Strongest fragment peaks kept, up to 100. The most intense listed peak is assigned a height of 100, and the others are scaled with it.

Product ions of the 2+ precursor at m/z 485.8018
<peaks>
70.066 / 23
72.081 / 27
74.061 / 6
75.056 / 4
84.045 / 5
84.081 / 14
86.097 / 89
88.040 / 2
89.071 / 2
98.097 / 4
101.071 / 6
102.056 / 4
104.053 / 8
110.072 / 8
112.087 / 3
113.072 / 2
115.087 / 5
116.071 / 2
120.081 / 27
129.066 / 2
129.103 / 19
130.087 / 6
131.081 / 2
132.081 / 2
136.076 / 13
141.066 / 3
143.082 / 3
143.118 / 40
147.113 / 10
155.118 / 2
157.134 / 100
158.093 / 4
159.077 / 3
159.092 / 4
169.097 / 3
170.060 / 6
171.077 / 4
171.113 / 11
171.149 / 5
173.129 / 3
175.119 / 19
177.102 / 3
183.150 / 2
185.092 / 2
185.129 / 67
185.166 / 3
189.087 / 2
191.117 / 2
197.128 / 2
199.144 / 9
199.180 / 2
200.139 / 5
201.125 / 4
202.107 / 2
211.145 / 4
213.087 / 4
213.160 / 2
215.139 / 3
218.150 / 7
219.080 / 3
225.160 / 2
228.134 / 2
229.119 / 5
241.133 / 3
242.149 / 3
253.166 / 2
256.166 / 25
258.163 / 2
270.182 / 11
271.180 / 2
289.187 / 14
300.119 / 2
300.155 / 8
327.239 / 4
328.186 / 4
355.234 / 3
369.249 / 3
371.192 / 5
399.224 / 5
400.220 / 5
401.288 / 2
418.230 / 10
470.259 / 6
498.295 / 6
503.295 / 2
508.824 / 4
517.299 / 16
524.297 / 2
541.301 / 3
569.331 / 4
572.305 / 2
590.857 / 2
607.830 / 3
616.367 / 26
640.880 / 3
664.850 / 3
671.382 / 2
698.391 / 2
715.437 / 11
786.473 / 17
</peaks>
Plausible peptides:
* ALAVVVEAAK	almost certain
Modified residues: none; Molecular formula: C44H79N11O13; Calculated monoisotopic mass: 969.5859 Da; Mass error: +3.3 ppm; Intensity explained: 69%; Backbone bonds with an ion: 8 of 9; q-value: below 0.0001; Taxon: Streptomyces peucetius; Order not fixed by the main ion series: A1-L2
Annotation: 72.081 V immonium, 84.045 E-18 immonium, 84.081 K-17 immonium, 86.097 L/I immonium, 102.056 E immonium, 115.087 internal AA-28, 129.103 y1-18, 130.087 y1-17, 143.082 internal AA, 143.118 internal AV-28, 147.113 y1, 157.134 a2, 171.113 internal AV, 171.149 internal VV-28, 185.129 b2, 199.144 internal VV, 200.139 y2-18, 201.125 y2-17, 218.150 y2, 229.119 internal VE, 256.166 b3, 270.182 internal AVV, 289.187 y3, 300.155 internal VEA, 327.239 a4, 328.186 internal VVE, 355.234 b4, 369.249 internal AVVV, 371.192 internal VEAA, 399.224 internal VVEA, 400.220 y4-18, 418.230 y4, 517.299 y5, 616.367 y6, 715.437 y7, 786.473 y8

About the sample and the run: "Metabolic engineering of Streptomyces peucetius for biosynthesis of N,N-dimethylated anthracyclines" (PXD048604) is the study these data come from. In terms of species, the sample is from Streptomyces peucetius subsp. caesius. The sample was digested using trypsin. Instrument = Q Exactive HF; fragmentation = HCD.